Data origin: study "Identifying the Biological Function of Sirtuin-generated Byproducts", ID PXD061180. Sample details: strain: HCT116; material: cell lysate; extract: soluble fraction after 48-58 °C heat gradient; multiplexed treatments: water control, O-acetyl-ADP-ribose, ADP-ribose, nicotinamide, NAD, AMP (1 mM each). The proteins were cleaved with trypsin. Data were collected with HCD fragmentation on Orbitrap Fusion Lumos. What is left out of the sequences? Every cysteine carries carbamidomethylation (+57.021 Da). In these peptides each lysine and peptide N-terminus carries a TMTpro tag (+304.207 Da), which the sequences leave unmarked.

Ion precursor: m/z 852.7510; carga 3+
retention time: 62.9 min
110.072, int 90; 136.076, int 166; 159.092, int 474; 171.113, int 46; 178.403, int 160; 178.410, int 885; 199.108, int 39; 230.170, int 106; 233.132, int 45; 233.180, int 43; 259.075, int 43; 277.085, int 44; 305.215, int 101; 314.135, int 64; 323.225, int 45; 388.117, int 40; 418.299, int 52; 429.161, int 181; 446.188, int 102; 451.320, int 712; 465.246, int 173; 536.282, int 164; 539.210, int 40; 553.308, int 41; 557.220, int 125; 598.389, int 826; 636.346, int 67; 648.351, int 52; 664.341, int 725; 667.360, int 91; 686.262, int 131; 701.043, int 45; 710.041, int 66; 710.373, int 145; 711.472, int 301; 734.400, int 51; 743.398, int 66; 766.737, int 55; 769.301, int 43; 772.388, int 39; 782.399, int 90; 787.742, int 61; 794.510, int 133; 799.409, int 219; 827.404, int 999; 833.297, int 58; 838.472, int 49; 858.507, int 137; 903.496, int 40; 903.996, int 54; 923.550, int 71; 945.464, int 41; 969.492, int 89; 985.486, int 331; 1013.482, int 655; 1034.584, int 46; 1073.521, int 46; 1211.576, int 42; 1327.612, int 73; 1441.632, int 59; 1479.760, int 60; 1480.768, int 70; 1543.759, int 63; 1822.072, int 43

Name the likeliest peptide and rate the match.
CAQYWPTDDQEM(+15.99)LFK
How sure: very strong, 99%

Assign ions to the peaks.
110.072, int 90 [unassigned]; 136.076, int 166 [imm(Y)]; 159.092, int 474 [imm(W)]; 171.113, int 46 [internal-PT-CO]; 178.403, int 160 [unassigned]; 178.410, int 885 [unassigned]; 199.108, int 39 [internal-PT]; 230.170, int 106 [unassigned]; 233.132, int 45 [unassigned]; 233.180, int 43 [unassigned]; 259.075, int 43 [internal-EM(+15.99)-H2O]; 277.085, int 44 [internal-EM(+15.99)]; 305.215, int 101 [tag ion]; 314.135, int 64 [internal-PTD]; 323.225, int 45 [unassigned]; 388.117, int 40 [unassigned]; 418.299, int 52 [unassigned]; 429.161, int 181 [internal-PTDD]; 446.188, int 102 [unassigned]; 451.320, int 712 [y1]; 465.246, int 173 [b1]; 536.282, int 164 [b2]; 539.210, int 40 [unassigned]; 553.308, int 41 [unassigned]; 557.220, int 125 [internal-PTDDQ]; 598.389, int 826 [y2]; 636.346, int 67 [a3]; 648.351, int 52 [unassigned]; 664.341, int 725 [b3]; 667.360, int 91 [unassigned]; 686.262, int 131 [internal-PTDDQE]; 701.043, int 45 [unassigned]; 710.041, int 66 [unassigned]; 710.373, int 145 [unassigned]; 711.472, int 301 [y3]; 734.400, int 51 [unassigned]; 743.398, int 66 [unassigned]; 766.737, int 55 [unassigned]; 769.301, int 43 [unassigned]; 772.388, int 39 [y10^2+]; 782.399, int 90 [unassigned]; 787.742, int 61 [unassigned]; 794.510, int 133 [y4-CH4SO]; 799.409, int 219 [a4]; 827.404, int 999 [b4]; 833.297, int 58 [unassigned]; 838.472, int 49 [unassigned]; 858.507, int 137 [y4]; 903.496, int 40 [unassigned]; 903.996, int 54 [unassigned]; 923.550, int 71 [y5-CH4SO]; 945.464, int 41 [unassigned]; 969.492, int 89 [unassigned]; 985.486, int 331 [a5]; 1013.482, int 655 [b5]; 1034.584, int 46 [unassigned]; 1073.521, int 46 [unassigned]; 1211.576, int 42 [b7]; 1327.612, int 73 [unassigned]; 1441.632, int 59 [b9]; 1479.760, int 60 [y10-CH4SO]; 1480.768, int 70 [y10-CH4SO iso1]; 1543.759, int 63 [y10]; 1822.072, int 43 [unassigned]

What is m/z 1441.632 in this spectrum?
m/z: 1441.632 | Ion: b9 | Description: the first 9 residues (CAQYWPTDD), charge 1+

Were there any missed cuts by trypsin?
Missed cleavages: none.